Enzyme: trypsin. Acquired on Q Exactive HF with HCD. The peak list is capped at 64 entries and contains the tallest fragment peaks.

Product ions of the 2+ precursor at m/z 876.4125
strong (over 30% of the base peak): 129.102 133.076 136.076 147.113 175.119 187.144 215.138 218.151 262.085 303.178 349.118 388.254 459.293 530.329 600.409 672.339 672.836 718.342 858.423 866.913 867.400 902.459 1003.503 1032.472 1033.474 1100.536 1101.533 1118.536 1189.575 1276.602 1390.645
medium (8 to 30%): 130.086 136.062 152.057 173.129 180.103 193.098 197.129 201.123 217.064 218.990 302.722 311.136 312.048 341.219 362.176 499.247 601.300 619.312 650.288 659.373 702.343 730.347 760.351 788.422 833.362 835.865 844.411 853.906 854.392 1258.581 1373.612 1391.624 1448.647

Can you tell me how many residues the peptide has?
17 amino acid residues.

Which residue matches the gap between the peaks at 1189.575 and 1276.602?
Delta = 87.027; match: serine (S) (residue mass 87.032).

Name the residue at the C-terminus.
Lysine, K.

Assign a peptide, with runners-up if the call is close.
TLM(ox)NSADTNEEAAGLAK
Probability: 0.99
Runners-up: none found

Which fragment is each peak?
147.113 y(1) | 218.151 y(2) | 388.254 y(4) | 459.293 y(5) | 530.329 y(6) | 659.373 y(7) | 788.422 y(8) | 902.459 y(9) | 1003.503 y(10) | 1118.536 y(11) | 1189.575 y(12) | 1276.602 y(13) | 1390.645 y(14) | 215.138 b(2) | 362.176 b(3) | 129.102 y(1)-18 | 130.086 y(1)-17 | 201.123 y(2)-17 | 1100.536 y(11)-18 | 1258.581 y(13)-18 | 1373.612 y(14)-17 | 760.351 y(15)-18^2 | 197.129 b(2)-18 | 187.144 a(2) | 844.411 parent-64^2 | 867.400 parent-18^2 | 262.085 int M(ox)N | 349.118 int M(ox)NS

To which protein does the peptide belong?
Endoplasmic reticulum transmembrane protein (4D656, G5EBI0, Caenorhabditis elegans), residues 147 to 163.

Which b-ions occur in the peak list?
b2 and b3.

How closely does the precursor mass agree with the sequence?
Error in ppm: +3.5 (calculated m/z 876.4094).